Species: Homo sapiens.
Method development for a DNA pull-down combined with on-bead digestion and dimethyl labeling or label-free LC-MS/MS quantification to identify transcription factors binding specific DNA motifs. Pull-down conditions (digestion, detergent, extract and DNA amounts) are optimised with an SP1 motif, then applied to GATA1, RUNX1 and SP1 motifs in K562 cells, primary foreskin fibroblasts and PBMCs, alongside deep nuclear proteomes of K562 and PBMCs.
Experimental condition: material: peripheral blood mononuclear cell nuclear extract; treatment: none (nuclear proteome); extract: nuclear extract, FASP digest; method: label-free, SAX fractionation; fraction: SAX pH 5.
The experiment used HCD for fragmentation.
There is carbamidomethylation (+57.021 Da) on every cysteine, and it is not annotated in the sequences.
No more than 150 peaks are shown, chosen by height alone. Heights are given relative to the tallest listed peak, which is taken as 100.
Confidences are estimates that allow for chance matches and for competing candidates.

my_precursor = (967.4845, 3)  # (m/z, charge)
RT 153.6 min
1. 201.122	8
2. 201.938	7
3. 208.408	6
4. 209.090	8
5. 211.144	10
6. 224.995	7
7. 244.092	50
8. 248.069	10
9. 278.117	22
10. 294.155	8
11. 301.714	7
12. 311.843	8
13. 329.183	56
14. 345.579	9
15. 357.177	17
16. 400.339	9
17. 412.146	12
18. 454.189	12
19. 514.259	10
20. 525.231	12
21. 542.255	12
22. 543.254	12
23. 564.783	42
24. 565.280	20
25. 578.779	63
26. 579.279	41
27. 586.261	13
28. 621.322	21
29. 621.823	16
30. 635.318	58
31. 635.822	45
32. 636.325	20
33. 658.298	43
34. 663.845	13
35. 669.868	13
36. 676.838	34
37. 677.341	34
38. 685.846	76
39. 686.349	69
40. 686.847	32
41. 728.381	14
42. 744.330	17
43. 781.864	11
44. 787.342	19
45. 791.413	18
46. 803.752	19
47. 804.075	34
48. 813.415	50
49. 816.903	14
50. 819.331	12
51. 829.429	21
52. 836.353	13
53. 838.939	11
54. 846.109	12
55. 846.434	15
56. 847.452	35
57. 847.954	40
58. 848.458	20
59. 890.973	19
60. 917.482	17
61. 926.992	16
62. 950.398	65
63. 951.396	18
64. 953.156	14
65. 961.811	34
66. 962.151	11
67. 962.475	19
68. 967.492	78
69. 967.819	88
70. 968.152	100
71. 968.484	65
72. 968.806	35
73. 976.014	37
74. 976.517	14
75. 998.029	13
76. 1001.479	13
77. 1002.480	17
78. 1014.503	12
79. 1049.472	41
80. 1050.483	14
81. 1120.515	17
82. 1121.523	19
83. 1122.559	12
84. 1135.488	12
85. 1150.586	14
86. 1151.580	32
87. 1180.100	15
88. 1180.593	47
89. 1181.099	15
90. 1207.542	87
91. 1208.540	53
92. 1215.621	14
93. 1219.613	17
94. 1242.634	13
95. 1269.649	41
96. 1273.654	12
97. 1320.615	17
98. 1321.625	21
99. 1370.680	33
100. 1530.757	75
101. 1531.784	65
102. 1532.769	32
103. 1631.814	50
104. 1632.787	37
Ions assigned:
int LS 201.122
int PL 211.144
b3+ 244.092
int SC 248.069
y2+ 278.117
int GHV 294.155
a4+ 329.183
b4+ 357.177
b5-NH3+ 454.189
a6+ 514.259
y9++ 525.231
b6+ 542.255
b11++ 578.779
b11++ 13C 579.279
b12++ 635.318
b12++ 13C 635.822
b12++ 13C2 636.325
y6+ 658.298
b13-H2O++ 676.838
b13-H2O++ 13C 677.341
b13++ 685.846
b13++ 13C 686.349
b13++ 13C2 686.847
int PDKHHI 728.381
y7+ 787.342
b16-NH3++ 838.939
b16++ 847.452
b16++ 13C 847.954
b16++ 13C2 848.458
b17++ 890.973
b18-H2O++ 917.482
y8+ 950.398
y8+ 13C 951.396
parent-NH3+++ 961.811
parent-NH3+++ 13C 962.151
b19++ 976.014
b19++ 13C 976.517
b10-H2O+ 1001.479
b10-NH3+ 1002.480
y9+ 1049.472
y9+ 13C 1050.483
y10+ 1120.515
y10+ 13C 1121.523
y20-H2O++ 1122.559
b22++ 1150.586
y21++ 1180.100
y11+ 1207.542
y11+ 13C 1208.540
y22++ 1215.621
b12+ 1269.649
y12+ 1320.615
y12+ 13C 1321.625
b13+ 1370.680
y14+ 1530.757
y15+ 1631.814
Candidates, best first:
#1 GADINAPDKHHITPLLSAVYEGHVSCV - firm, 99%
Modified residues: only the fixed ones
Molecular formula: C127H198N36O40S
Monoisotopic mass: 2899.4287 Da
Explained intensity: 58%
Bond coverage: 16 of 26
Residues the ladder does not order: G1-D3, P7-H11, P14-L15, H23-S25, C26-V27